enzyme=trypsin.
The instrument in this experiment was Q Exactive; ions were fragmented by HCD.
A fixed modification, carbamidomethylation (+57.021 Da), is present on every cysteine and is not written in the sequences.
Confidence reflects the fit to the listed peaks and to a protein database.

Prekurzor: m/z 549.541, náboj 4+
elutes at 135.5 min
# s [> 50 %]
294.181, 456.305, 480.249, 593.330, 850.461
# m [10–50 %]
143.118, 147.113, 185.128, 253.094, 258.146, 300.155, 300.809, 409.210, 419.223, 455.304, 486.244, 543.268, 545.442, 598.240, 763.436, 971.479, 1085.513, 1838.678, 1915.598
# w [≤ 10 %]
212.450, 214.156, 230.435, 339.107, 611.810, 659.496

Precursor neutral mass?
Subtract 1.00728 from the m/z and multiply the result by 4: 2194.135 Da.

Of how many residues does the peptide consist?
Number of residues: 19.

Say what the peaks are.
ion	m/z
y1+	147.11
y2+	294.18
y3+	409.21
y4+	480.25
y5+	593.33
y7+	763.44
y8+	850.46
b2+	253.09
b5+	598.24
b8+	971.48
b8++	486.24
b9+	1085.51
b9++	543.27
internal LA	185.13
internal SGI	258.15
internal LAD	300.16

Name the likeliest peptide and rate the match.
DHHAHLFLNIFSGILADFK (very strong, 99%)

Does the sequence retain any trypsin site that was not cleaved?
None.

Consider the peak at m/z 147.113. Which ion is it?
The signal at m/z 147.113 corresponds to y1+, namely the last residue (K), charge 1+.

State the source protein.
4-aminobutyrate aminotransferase, mitochondrial (Abat, P50554), residues 482 to 500.

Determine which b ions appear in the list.
b2, b5, b8 and b9.